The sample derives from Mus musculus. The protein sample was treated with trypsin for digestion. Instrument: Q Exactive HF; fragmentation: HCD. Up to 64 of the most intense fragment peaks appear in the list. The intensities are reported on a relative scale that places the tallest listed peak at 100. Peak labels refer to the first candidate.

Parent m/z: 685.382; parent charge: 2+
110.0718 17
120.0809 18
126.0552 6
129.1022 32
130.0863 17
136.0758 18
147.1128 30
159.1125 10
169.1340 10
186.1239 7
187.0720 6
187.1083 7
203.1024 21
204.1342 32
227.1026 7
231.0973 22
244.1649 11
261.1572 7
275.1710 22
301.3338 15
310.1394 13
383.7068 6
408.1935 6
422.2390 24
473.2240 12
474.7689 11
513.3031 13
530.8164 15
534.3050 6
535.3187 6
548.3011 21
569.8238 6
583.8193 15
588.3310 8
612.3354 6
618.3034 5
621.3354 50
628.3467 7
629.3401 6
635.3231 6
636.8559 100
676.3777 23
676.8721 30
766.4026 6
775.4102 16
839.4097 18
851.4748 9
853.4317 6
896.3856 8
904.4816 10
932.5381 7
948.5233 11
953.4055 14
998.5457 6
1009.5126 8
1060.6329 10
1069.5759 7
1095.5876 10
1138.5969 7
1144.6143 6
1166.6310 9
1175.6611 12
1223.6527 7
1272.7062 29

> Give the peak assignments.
{"147.11": "y1 +K", "204.13": "y2 +G", "275.17": "y3 +A", "422.24": "y4 +F", "535.32": "y5 +I", "1060.63": "y9", "530.82": "y9^2", "1175.66": "y10 +D", "588.33": "y10^2", "1272.71": "y11 +P", "636.86": "y11^2", "310.14": "b3 +PPD", "948.52": "b8", "474.77": "b8^2", "1095.59": "b9 +F", "548.30": "b9^2", "1166.63": "b10 +A", "583.82": "b10^2", "1223.65": "b11 +G", "612.34": "b11^2", "129.10": "y1-18", "130.09": "y1-17", "186.12": "y2-18", "187.11": "y2-17", "628.35": "y11-17^2", "676.38": "p-18^2", "676.87": "p-17^2", "261.16": "internal-IF", "120.08": "imm. F"}

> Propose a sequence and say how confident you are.
PPDQQRLIFAGK, high, 99%